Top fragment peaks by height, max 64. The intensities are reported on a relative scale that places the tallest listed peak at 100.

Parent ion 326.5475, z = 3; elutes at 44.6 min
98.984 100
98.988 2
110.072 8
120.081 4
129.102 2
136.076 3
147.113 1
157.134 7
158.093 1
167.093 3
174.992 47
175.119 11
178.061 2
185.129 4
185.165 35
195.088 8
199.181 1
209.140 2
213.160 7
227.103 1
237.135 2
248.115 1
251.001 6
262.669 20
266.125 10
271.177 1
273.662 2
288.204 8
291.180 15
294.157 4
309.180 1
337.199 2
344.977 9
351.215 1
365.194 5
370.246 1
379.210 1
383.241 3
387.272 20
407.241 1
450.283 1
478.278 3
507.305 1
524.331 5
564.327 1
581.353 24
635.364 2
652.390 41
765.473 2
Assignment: LVIAGHVLR (0.99)
PTMs: none; Molecular formula: C45H80N14O10; Bond coverage: 7 of 8; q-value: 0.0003; Source protein: Short-chain specific acyl-CoA dehydrogenase, mitochondrial (Acads, G3HI59); Protein positions: 400-408; Observed mass: 976.621 Da; Order not shown by the fragments: L1-V2
Matched peaks: 652.390 -> y6, 185.165 -> a2, 581.353 -> y5, 262.669 -> y4^2+, 387.272 -> y3, 291.180 -> y5^2+, 175.119 -> y1, 266.125 -> int(AGH), 288.204 -> y2, 110.072 -> Imm-H, 195.088 -> int(GH), 213.160 -> b2, 157.134 -> int(IA-CO), 524.331 -> y4, 365.194 -> int(AGHV), 294.157 -> int(GHV), 185.129 -> int(IA), 383.241 -> y7^2+, 167.093 -> int(GH-CO), 765.473 -> y7, 635.364 -> y6-NH3, 237.135 -> int(HV), 209.140 -> int(HV-CO), 158.093 -> y1-NH3, 564.327 -> y5-NH3, 370.246 -> y3-NH3, 271.177 -> y2-NH3, 407.241 -> int(GHVL), 507.305 -> y4-NH3, 379.210 -> int(IAGH)

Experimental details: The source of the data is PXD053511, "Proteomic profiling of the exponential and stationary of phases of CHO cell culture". Taxon: Cricetulus griseus. Experimental condition: strain: CHO-K1GS (non-antibody producing); material: cell pellet; medium: CD FortiCHO with 4 mM L-glutamine; treatment: cycloheximide before harvest; dose: 100 µg/ml for 5 min; time: 96 h (exponential phase). Peptides were generated by digestion with trypsin. The mass spectrometer used was Orbitrap Eclipse, with HCD as the fragmentation method.